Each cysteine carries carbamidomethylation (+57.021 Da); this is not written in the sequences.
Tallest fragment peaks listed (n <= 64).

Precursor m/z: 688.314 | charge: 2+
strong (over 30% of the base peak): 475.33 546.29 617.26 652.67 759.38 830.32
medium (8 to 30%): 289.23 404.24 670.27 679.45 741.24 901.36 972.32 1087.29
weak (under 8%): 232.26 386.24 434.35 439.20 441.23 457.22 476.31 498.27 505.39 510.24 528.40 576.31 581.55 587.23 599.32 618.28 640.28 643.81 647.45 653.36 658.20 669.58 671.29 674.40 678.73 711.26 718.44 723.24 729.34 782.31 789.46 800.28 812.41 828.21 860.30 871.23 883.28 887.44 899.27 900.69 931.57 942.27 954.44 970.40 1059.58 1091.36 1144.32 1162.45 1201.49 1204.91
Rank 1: GGDSSAAAAAAAADGGR, 85%; alternatively GGDSGAAAAAAAADSGR, 10%
More than one sequence is compatible with the scan.
Modifications: none; Molecular formula: C52H86N20O24; Share of listed intensity explained: 60%; Bonds covered: 5 of 16; Source protein: Major ampullate spidroin 3B variant 3 (MaSp3B3, A0A8X6WIM3); Organism: Trichonephila clavipes; Measured neutral mass: 1374.613 Da; Stretches of unproven order: G1-A7, A9-D14
Assigned peaks (top candidate):
ion	m/z
y3	289.23
y4 or b5	404.24
y5 or b6	475.33
y6 or b7	546.29
y7 or b8	617.26
b9-H2O or y8-H2O	670.27
prec-H2O++	679.45
b10-H2O	741.24
y9	759.38
y10	830.32
y11 or b12	901.36
b13 or y12	972.32
b14	1087.29
b15	1144.32
b16	1201.49

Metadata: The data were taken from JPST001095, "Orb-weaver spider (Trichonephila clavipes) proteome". The sample originates from Trichonephila clavipes. Experimental condition: material: dragline silk. The protein sample was treated with trypsin for digestion. The instrument was LTQ Orbitrap. Expect fragment mass errors of up to 0.5 m/z.